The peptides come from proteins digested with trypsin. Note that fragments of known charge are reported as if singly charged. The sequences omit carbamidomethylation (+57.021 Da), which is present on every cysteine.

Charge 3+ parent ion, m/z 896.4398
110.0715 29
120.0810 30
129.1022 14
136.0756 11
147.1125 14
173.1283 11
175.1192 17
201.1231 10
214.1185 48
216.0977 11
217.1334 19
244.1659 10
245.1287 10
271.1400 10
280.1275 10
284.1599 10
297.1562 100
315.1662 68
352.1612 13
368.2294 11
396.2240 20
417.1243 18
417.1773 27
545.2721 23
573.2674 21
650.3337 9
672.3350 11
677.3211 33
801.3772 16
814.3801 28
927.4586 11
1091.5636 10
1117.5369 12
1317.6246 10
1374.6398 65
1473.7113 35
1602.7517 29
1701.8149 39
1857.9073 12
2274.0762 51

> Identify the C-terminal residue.
Arginine, R.

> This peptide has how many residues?
25 residues.

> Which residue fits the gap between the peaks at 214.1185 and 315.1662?
For a gap of 101.0477, the match is threonine (T), with residue mass 101.0477.

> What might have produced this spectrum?
VNTVPFGDGVVEVGAEW[+3.9949]IHGTEQSR [highly likely]

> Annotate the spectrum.
297.1562,b3-H2O
315.1662,b3
1374.6398,y12
2274.0762,y21
214.1185,b2
1701.8149,y15
1473.7113,y13
677.3211,y6
120.0810,immonium F
1602.7517,y14
110.0715,immonium H
814.3801,y7
417.1773,int(PFGD)
573.2674,int(PFGDGV)
396.2240,b4-H2O
217.1334,int(PF-CO)
175.1192,y1
1857.9073,y17
1117.5369,y9
216.0977,int(NT)
927.4586,y8
173.1283,int(TV-CO)
245.1287,int(PF)
201.1231,int(TV)
1317.6246,y11

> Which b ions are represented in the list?
b2 and b3.